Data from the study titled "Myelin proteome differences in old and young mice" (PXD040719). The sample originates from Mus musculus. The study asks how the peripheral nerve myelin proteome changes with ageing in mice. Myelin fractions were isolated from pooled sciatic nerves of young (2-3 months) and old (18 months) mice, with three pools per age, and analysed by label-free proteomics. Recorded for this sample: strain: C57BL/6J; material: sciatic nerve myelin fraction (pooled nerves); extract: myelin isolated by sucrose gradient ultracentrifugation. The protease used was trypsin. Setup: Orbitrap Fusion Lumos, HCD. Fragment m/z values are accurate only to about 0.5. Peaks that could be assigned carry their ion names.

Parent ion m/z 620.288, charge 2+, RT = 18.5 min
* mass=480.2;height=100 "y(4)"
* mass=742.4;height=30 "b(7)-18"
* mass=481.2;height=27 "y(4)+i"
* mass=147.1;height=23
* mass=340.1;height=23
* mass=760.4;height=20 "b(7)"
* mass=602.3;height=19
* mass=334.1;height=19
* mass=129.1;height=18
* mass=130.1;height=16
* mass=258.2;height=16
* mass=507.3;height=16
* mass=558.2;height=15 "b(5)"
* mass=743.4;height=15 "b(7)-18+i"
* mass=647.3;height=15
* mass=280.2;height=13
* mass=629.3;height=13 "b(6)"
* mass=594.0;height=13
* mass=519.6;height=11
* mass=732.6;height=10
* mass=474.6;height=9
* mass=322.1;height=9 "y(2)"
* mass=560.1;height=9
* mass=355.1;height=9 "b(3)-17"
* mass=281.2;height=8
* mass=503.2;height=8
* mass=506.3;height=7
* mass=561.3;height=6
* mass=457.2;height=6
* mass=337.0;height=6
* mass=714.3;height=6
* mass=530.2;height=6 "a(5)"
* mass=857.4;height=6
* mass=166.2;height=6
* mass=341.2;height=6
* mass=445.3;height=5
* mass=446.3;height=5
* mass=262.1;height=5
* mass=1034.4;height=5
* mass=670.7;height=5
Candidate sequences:
* EELGEAMSAFR (prob. 0.80)
Measured neutral mass: 1238.561 Da